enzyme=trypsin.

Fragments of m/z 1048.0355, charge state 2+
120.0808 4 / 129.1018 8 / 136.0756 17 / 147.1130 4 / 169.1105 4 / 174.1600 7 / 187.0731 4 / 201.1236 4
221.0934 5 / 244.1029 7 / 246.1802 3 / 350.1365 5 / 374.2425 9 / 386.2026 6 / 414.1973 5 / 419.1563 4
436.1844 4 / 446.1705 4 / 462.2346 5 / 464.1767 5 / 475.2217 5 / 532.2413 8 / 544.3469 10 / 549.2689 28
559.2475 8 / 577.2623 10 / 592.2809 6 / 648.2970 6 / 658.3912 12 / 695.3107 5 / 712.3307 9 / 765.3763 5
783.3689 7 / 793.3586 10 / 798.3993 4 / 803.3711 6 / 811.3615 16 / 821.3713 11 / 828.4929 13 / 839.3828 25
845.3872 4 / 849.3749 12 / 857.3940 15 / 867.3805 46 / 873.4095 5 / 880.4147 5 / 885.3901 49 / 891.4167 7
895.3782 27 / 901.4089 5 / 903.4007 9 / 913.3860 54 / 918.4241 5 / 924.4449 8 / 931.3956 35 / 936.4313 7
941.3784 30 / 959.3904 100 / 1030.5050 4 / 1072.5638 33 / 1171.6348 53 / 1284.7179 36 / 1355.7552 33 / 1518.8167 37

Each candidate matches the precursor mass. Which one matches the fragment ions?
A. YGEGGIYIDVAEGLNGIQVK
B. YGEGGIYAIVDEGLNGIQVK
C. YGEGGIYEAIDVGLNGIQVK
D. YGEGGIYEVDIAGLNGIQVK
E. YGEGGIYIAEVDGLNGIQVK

B, peptide YGEGGIYAIVDEGLNGIQVK.

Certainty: 99%
Peak annotations: 147.1130 (y1+ +K); 246.1802 (y2+ +V); 374.2425 (y3+ +Q); 544.3469 (y5+ +GI); 658.3912 (y6+ +N); 828.4929 (y8+ +GL); 1072.5638 (y10+ +DE); 1171.6348 (y11+ +V); 1284.7179 (y12+ +I); 1355.7552 (y13+ +A); 1518.8167 (y14+ +Y); 221.0934 (b2+ +YG); 350.1365 (b3+ +E); 464.1767 (b5+ +GG); 577.2623 (b6+ +I); 811.3615 (b8+ +YA); 924.4449 (b9+ +I); 129.1018 (y1-H2O+); 446.1705 (b5-H2O+); 559.2475 (b6-H2O+); 793.3586 (b8-H2O+); 436.1844 (a5+); 549.2689 (a6+); 783.3689 (a8+); 414.1973 (internal EGLN); 136.0756 (imm(Y))